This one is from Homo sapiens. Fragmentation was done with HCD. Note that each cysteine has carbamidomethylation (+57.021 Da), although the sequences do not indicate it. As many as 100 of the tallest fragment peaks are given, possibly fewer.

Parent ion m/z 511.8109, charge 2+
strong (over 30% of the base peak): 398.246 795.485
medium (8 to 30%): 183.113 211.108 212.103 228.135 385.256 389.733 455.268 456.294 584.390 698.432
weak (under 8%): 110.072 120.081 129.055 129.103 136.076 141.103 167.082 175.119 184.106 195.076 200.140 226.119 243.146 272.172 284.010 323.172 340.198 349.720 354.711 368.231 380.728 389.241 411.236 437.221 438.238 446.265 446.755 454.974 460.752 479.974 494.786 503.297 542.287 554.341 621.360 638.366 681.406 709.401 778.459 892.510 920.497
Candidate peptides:
1. LNPNKAPLR, probability 99%
Elemental formula: C45H79N15O12
Theoretical neutral mass: 1021.6033 Da
Precursor mass error: +3.9 ppm
Explained intensity: 86%
Protein: AP-1 complex subunit gamma-like 2 (AP1G2, O75843)
Protein positions: 748-756
Protein's organism: Homo sapiens
Order taken from the database: P7-L8
Fragment matches: y1 175.119; a2 200.140; b2-NH3 211.108; int. NP 212.103; b2 228.135; int. NK 243.146; int. PNK 340.198; y6++ 349.720; y3-NH3 368.231; y3 385.256; y7-NH3++ 389.733; y7++ 398.246; int. PNKA 411.236; y8-NH3++ 446.755; y8++ 455.268; y4 456.294; p-NH3++ 503.297; y5 584.390; b6 638.366; y6-NH3 681.406; y6 698.432; y7-NH3 778.459; y7 795.485; y8-NH3 892.510